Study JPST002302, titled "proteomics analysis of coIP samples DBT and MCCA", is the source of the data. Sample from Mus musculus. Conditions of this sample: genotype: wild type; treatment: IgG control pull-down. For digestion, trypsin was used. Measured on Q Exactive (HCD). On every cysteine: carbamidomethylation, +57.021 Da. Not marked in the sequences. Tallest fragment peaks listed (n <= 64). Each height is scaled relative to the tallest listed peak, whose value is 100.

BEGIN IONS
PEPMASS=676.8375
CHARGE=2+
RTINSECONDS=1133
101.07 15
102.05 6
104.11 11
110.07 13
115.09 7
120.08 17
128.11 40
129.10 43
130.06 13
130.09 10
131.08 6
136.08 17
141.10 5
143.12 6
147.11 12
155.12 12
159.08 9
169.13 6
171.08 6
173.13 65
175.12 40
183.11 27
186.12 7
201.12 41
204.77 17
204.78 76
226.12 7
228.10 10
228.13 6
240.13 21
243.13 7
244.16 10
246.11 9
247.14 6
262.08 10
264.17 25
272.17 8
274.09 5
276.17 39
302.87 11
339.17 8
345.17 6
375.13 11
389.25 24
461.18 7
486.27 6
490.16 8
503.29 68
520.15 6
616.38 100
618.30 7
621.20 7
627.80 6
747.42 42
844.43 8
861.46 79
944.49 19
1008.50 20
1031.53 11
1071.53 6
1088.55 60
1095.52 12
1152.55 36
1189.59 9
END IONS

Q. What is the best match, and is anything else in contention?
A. VTGSM[Oxidation]NMLNLTR
Confidence in the match: 99%

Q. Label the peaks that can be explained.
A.
y1 175.12
y2 276.17
y3 389.25
y4 503.29
y5 616.38
y6 747.42
y7 861.46
y8 1008.50
y9 1095.52
y10 1152.55
b2 201.12
b4 345.17
y4-NH3 486.27
y7-NH3 844.43
y8-CH4SO 944.49
y9-CH4SO 1031.53
y10-CH4SO 1088.55
y11-CH4SO 1189.59
y11-H2O²⁺ 618.30
b2-H2O 183.11
b3-H2O 240.13
a2 173.13
int TG-CO 131.08
int TG 159.08
int TGS-H2O 228.10
int LN 228.13
int TGS 246.11
int M[Oxidation]N 262.08

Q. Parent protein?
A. Small ribosomal subunit protein uS5m (Mrps5, Q99N87), residues 338 to 349.

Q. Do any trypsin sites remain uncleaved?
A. Missed cleavages: none.

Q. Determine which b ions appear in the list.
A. b2 and b4.

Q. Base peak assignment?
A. The ion observed at m/z 616.38 is y5. It represents the last 5 residues (LNLTR), charge 1+.